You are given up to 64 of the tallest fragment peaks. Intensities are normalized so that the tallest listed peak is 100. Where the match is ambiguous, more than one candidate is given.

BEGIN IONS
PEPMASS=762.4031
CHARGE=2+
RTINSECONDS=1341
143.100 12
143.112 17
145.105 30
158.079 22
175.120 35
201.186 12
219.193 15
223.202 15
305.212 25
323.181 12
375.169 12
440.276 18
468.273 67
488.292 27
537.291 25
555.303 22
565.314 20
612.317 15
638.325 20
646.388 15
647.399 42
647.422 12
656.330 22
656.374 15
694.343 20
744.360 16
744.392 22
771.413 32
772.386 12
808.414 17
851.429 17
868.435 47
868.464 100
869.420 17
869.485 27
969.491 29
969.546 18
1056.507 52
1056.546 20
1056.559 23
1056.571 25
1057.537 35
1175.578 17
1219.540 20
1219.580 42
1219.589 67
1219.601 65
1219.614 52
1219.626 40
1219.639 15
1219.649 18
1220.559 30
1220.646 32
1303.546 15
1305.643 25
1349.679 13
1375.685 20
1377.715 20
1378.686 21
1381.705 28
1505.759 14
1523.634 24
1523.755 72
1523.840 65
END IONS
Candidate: [+304.2054]-YSTPPGEALER
Confidence: 0.99
Modified residues: an iTRAQ 8-plex tag on the N-terminus
Error: -1.2 ppm
Explained intensity: 27%
Bond coverage: 7 of 10
Protein match: Ig-like domain-containing protein (A0ABI8AEZ1)
Neutral mass: 1522.792 Da
Order not shown by the fragments: P5-E7, A8-L9
Explained peaks:
mz,ion
175.120,y1
305.212,cleaved tag
440.276,a1
468.273,b1
488.292,y4
537.291,b2-18
555.303,b2
656.330,y6-18
771.413,y7
851.429,y8-17
868.464,y8
969.491,y9
1056.546,y10
1220.646,b9
1349.679,b10

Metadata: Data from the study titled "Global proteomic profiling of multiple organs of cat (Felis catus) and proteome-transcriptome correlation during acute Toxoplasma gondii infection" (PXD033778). organism=Felis catus. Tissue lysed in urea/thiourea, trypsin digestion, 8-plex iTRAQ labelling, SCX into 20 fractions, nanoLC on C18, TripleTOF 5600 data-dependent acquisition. The sample: time: 7 days post-infection. Protease for the digest: trypsin. Data were collected on TripleTOF 5600.